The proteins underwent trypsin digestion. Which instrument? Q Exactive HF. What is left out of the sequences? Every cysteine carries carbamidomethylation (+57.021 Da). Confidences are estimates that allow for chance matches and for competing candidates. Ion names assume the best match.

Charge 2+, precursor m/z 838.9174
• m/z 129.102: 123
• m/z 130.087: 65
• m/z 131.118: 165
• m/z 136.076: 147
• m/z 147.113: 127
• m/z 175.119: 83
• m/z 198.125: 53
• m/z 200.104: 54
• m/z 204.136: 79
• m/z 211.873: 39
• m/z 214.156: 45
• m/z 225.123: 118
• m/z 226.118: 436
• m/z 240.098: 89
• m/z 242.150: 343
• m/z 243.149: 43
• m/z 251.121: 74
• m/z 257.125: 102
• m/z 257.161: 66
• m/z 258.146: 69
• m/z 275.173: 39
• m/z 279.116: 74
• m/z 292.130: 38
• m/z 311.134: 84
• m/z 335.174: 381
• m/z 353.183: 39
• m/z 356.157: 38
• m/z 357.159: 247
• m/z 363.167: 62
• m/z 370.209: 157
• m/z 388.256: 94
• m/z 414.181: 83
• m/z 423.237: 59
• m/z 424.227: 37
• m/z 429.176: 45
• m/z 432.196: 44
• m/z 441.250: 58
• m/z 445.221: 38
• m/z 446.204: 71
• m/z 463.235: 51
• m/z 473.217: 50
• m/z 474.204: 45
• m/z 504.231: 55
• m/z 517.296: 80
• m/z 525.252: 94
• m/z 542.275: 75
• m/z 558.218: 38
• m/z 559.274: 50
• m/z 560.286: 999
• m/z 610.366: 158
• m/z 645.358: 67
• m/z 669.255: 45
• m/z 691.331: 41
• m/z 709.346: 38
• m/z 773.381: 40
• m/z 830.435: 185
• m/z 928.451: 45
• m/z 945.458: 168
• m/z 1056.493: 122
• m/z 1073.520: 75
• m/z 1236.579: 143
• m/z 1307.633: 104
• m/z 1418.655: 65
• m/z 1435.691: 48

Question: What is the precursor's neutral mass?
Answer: The value is 1675.820 Da, the product of (m/z − 1.00728) and 2.

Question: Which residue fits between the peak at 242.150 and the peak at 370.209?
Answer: Subtraction gives 128.059, which matches the residue mass of glutamine (Q) (128.059).

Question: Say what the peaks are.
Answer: 129.102 is y(1)-H2O, 130.087 is y(1)-NH3, 136.076 is immonium Y, 147.113 is y(1), 214.156 is a(2), 225.123 is b(2)-NH3, 242.150 is b(2), 257.161 is y(2)-H2O, 258.146 is y(2)-NH3, 275.173 is y(2), 353.183 is b(3)-NH3, 363.167 is internal QAY, 370.209 is b(3), 388.256 is y(3), 423.237 is b(4)-H2O, 424.227 is b(4)-NH3, 429.176 is internal QDGQ, 441.250 is b(4), 517.296 is y(4), 645.358 is y(5), 709.346 is y(12)-H2O²⁺, 773.381 is y(13)-H2O²⁺, 830.435 is y(7), 928.451 is y(8)-NH3, 945.458 is y(8), 1056.493 is y(9)-NH3, 1073.520 is y(9), 1236.579 is y(10), 1307.633 is y(11), 1418.655 is y(12)-NH3, 1435.691 is y(12)

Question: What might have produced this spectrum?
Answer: IQQAYQDGQQELQK [99%]

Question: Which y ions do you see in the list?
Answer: y1, y2, y3, y4, y5, y7, y8, y9, y10, y11 and y12.

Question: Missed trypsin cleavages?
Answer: None present.

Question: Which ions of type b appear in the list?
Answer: b2, b3 and b4.

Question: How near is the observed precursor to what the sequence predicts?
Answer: The error is +2.2 ppm, given a calculated m/z of 838.9156.